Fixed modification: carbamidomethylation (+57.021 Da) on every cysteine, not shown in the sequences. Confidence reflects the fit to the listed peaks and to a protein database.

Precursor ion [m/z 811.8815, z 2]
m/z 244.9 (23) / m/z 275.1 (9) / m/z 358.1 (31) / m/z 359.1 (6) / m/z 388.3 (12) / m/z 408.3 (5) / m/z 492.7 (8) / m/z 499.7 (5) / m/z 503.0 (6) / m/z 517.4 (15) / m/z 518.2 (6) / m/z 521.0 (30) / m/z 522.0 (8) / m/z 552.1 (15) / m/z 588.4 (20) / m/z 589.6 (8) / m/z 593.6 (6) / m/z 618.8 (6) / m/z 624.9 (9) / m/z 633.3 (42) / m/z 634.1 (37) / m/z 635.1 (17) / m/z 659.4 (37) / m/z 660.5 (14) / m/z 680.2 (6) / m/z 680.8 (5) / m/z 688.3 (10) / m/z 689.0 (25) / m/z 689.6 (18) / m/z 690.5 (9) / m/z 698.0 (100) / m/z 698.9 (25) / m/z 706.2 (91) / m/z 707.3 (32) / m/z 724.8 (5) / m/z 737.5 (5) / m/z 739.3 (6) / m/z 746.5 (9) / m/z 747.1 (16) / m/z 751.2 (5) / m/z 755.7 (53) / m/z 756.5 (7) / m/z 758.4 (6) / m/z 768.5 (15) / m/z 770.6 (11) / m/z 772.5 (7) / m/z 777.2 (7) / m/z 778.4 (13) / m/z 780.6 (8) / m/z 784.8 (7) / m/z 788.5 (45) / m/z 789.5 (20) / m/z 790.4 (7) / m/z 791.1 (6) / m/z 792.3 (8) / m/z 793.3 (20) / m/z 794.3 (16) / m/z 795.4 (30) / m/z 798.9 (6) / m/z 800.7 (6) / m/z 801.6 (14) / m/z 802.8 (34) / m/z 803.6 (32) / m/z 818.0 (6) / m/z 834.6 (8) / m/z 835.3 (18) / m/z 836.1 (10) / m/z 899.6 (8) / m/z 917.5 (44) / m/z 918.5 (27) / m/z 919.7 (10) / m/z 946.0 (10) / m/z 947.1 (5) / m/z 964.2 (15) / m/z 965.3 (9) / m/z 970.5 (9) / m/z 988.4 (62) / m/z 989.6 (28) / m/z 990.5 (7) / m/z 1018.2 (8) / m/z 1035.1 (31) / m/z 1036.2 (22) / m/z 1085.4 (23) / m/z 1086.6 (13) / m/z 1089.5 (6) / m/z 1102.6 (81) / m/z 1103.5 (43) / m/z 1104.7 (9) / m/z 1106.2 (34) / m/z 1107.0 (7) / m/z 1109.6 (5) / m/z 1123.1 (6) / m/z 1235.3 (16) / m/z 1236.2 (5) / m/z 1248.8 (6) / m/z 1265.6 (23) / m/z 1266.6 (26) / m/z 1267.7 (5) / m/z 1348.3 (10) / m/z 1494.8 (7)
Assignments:
| m/z | ion |
|---|---|
| 275.1 | y2+ |
| 358.1 | b3+ |
| 359.1 | b3+ M+1 |
| 388.3 | y3+ |
| 517.4 | y4+ |
| 518.2 | y4+ M+1 |
| 521.0 | b4+ |
| 522.0 | b4+ M+1 |
| 588.4 | y5+ |
| 589.6 | y5+ M+1 |
| 633.3 | y11++ |
| 659.4 | y6+ |
| 660.5 | y6+ M+1 |
| 698.0 | y12++ |
| 706.2 | b6+ |
| 707.3 | b6+ M+1 |
| 755.7 | y13++ |
| 788.5 | y7+ |
| 789.5 | y7+ M+1 |
| 802.8 | parent-H2O++ |
| 835.3 | b7+ |
| 917.5 | y8+ |
| 918.5 | y8+ M+1 |
| 964.2 | b8+ |
| 965.3 | b8+ M+1 |
| 970.5 | y9-H2O+ |
| 988.4 | y9+ |
| 989.6 | y9+ M+1 |
| 1089.5 | b10-NH3+ |
| 1102.6 | y10+ |
| 1103.5 | y10+ M+1 |
| 1235.3 | b11+ |
| 1236.2 | b11+ M+1 |
| 1265.6 | y11+ |
First choice: [Acetyl]-ADEYNAEEAAEIKK - 0.99
Modified residues: acetylation on the N-terminus
Chemical formula: C69H107N17O28
Explained intensity: 56%
Bond coverage: 12 of 13
Residues the ladder does not order: none

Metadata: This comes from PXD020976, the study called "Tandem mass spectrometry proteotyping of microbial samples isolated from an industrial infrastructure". Protein cleavage by trypsin. MS/MS acquired on LTQ Orbitrap. Fragments were measured at unit resolution, so match them within 0.5 m/z.